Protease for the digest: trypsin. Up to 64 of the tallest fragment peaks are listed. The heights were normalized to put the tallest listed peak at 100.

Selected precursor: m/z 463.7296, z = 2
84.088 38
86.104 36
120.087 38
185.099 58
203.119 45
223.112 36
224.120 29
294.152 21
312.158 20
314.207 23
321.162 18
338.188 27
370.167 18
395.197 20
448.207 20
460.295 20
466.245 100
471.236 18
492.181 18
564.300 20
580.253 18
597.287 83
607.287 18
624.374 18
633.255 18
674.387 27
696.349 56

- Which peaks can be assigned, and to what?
  338.188 is y2+; 466.245 is y4+; 597.287 is y5+; 696.349 is y6+; 321.162 is y2-NH3+; 580.253 is y5-NH3+; 312.158 is b3-H2O+

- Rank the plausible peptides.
  ETVMGAYR
Assignment confidence: 99%